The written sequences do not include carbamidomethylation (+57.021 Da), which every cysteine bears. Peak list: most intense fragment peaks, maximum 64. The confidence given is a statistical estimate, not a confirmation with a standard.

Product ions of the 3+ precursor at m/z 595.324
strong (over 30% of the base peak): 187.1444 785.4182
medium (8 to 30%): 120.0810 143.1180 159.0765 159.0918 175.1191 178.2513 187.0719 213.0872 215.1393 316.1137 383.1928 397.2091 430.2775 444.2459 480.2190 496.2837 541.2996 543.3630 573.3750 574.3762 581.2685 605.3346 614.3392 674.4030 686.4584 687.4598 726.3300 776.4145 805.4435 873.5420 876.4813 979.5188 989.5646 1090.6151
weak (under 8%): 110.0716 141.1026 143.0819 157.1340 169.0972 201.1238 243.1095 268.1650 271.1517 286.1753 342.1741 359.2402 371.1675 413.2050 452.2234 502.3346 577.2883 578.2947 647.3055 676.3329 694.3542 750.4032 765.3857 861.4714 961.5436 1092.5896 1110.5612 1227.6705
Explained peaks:
| m/z | ion |
|---|---|
| 110.0716 | Imm-H |
| 143.0819 | internal AA |
| 175.1191 | y1 |
| 187.1444 | a2 |
| 215.1393 | b2 |
| 268.1650 | b3-H2O |
| 286.1753 | b3 |
| 359.2402 | y3 |
| 430.2775 | y4 |
| 543.3630 | y5 |
| 605.3346 | y11-H2O^2 |
| 614.3392 | y11^2 |
| 674.4030 | y6 |
| 694.3542 | b7 |
| 776.4145 | y15-H2O^2 |
| 785.4182 | y15^2 |
| 805.4435 | y7 |
| 876.4813 | y8 |
| 979.5188 | b10 |
| 989.5646 | y9 |
| 1090.6151 | y10 |
| 1110.5612 | b11 |
| 1227.6705 | y11 |
Best candidate: TIAAAEHTIAMMLALAR, probability 99%
PTMs: none
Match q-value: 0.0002

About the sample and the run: The sample originates from Moorella thermoacetica ATCC 39073. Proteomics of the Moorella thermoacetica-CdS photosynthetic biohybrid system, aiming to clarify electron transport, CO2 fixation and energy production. Conditions of this sample: strain: ATCC 39073. The peptides result from digestion with trypsin. Acquired on Orbitrap Fusion Lumos with HCD.